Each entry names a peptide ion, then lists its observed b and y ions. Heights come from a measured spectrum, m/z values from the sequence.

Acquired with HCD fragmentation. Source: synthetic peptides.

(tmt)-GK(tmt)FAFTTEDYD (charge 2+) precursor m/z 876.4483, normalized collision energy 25
```
297.108[2] [y2]
505.315[6] [b5^2]
555.839[6] [b6^2]
606.363[8] [b7^2]
642.225[2] [y5]
644.450[2] [b2]
670.884[22] [b8^2]
728.398[100] [b9^2]
743.273[1] [y6]
791.518[2] [b3]
809.930[44] [b10^2]
862.555[2] [b4]
1009.624[2] [b5]
1110.671[2] [b6]
1455.788[1] [b9]
```

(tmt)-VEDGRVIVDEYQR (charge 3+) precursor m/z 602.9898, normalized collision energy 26
```
175.119[9] [y1]
303.178[1] [y2]
393.719[9] [b5^2]
443.253[3] [b6^2]
458.281[3] [b2]
466.241[7] [y3]
499.795[3] [b7^2]
549.329[3] [b8^2]
573.308[45] [b3]
589.320[4] [y9^2]
595.283[17] [y4]
606.843[45] [b9^2]
617.831[100] [y10^2]
671.364[15] [b10^2]
675.344[6] [y11^2]
710.310[3] [y5]
752.896[5] [b11^2]
809.379[3] [y6]
816.925[9] [b12^2]
922.463[2] [y7]
1021.531[3] [y8]
```

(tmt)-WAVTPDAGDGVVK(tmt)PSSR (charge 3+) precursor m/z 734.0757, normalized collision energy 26
```
175.119[4] [y1]
402.250[3] [y5^2]
416.250[10] [b1]
446.236[11] [y4]
451.785[4] [y6^2]
487.287[7] [b2]
529.830[100] [y8^2]
586.355[10] [b3]
587.343[4] [y9^2]
615.854[2] [y10^2]
651.372[80] [y11^2]
687.403[17] [b4]
757.412[13] [y13^2]
803.494[6] [y5]
807.936[9] [y14^2]
857.470[9] [y15^2]
877.996[16] [b13^2]
892.989[18] [y16^2]
899.482[30] [b6]
902.562[6] [y6]
970.520[2] [b7]
1013.554[4] [b16^2]
1058.652[2] [y8]
1142.568[26] [b9]
1199.589[3] [b10]
```

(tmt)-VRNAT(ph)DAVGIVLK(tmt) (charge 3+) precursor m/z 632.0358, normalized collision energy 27
```
376.276[13] [y1]
426.221[2] [b5^2]
483.734[11] [b6^2]
489.360[13] [y2]
519.253[12] [b7^2]
568.787[27] [b8^2]
588.428[13] [y3]
597.297[11] [b9^2]
599.383[100] [b3]
653.840[13] [b10^2]
701.512[2] [y4]
703.374[9] [b11^2]
758.534[17] [y5]
759.916[4] [b12^2]
857.602[3] [y6]
928.639[3] [y7]
1043.666[2] [y8]
```

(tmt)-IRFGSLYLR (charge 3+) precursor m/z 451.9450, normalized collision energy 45
```
175.119[100] [y1]
250.181[10] [b2^2]
288.203[18] [y2]
343.254[27] [b1]
395.742[17] [b5^2]
451.266[35] [y3]
564.350[11] [y4]
590.358[3] [b8^2]
651.382[6] [y5]
708.404[13] [y6]
790.477[7] [b5]
855.472[10] [y7]
903.561[4] [b6]
```

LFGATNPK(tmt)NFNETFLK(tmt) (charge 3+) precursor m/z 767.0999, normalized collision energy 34
```
261.160[20] [b2]
318.181[32] [b3]
376.276[98] [y1]
489.360[55] [y2]
604.309[3] [b6]
636.428[38] [y3]
737.476[45] [y4]
799.969[7] [y9^2]
848.495[100] [y10^2]
866.518[15] [y5]
905.517[20] [y11^2]
956.041[17] [y12^2]
980.561[20] [y6]
991.559[7] [y13^2]
1020.070[20] [y14^2]
1127.630[7] [y7]
1241.673[7] [y8]
```

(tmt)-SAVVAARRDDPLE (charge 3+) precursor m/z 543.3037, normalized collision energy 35
```
148.060[12] [y1]
261.145[12] [y2]
358.197[46] [y3]
388.239[8] [b2]
450.730[8] [y7^2]
473.224[4] [y4]
487.308[19] [b3]
520.830[12] [b8^2]
578.343[15] [b9^2]
586.376[12] [b4]
635.857[100] [b10^2]
```

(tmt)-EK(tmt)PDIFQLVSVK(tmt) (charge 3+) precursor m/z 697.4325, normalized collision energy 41
```
358.739[5] [b2^2]
359.213[6] [b1]
376.276[26] [y1]
407.265[1] [b3^2]
464.779[100] [b4^2]
475.344[12] [y2]
521.321[15] [b5^2]
562.376[37] [y3]
594.855[23] [b6^2]
658.884[37] [b7^2]
661.445[21] [y4]
715.426[7] [b8^2]
716.471[5] [b2]
774.529[9] [y5]
902.587[3] [y6]
928.550[11] [b4]
1041.635[3] [b5]
1049.656[2] [y7]
1162.740[2] [y8]
1188.703[3] [b6]
1316.761[2] [b7]
1374.819[1] [y10]
```

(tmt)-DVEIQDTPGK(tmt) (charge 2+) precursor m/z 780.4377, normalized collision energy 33
```
345.197[49] [b1]
376.276[17] [y1]
433.297[7] [y2]
444.266[28] [b2]
530.350[100] [y3]
573.308[77] [b3]
631.398[98] [y4]
686.392[37] [b4]
746.425[28] [y5]
814.451[23] [b5]
874.483[25] [y6]
929.478[83] [b6]
987.567[18] [y7]
1030.525[25] [b7]
1116.610[11] [y8]
1215.678[7] [y9]
```

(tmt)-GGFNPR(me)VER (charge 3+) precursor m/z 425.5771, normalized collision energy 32
```
175.119[100] [y1]
287.192[4] [b1]
304.162[23] [y2]
335.703[23] [y5^2]
344.213[57] [b2]
403.230[86] [y3]
436.751[17] [b6^2]
466.259[5] [y7^2]
486.285[9] [b7^2]
491.282[81] [b3]
494.770[11] [y8^2]
550.806[83] [b8^2]
605.324[92] [b4]
```

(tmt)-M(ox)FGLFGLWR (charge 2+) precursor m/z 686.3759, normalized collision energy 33
```
175.119[100] [y1]
361.198[14] [y2]
377.206[34] [b1]
474.282[7] [y3]
524.274[9] [b2]
531.304[10] [y4]
581.295[8] [b3]
678.372[25] [y5]
694.380[19] [b4]
791.456[9] [y6]
848.478[26] [y7]
898.469[31] [b6]
995.546[48] [y8]
1011.553[33] [b7]
```

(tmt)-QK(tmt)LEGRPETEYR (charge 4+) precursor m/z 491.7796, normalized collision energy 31
```
175.119[23] [y1]
338.182[59] [y2]
358.247[9] [b2^2]
390.917[32] [b6^3]
397.688[11] [y6^2]
414.789[10] [b3^2]
466.282[9] [b8^3]
467.225[3] [y3]
479.310[40] [b4^2]
499.965[4] [b9^3]
504.249[43] [y8^2]
507.821[6] [b5^2]
536.297[6] [y11^3]
542.979[100] [b10^3]
568.273[12] [y4]
597.333[23] [b11^3]
625.312[6] [y10^2]
697.315[5] [y5]
794.368[24] [y6]
813.964[3] [b10^2]
```

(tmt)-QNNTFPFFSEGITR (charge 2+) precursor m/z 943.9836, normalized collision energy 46
```
175.119[100] [y1]
276.167[14] [y2]
358.229[56] [b1]
389.251[5] [y3]
446.272[52] [y4]
472.272[37] [b2]
575.315[7] [y5]
586.315[55] [b3]
662.347[8] [y6]
687.362[63] [b4]
809.415[8] [y7]
834.431[33] [b5]
956.484[4] [y8]
1053.536[15] [y9]
1200.605[6] [y10]
1301.652[3] [y11]
```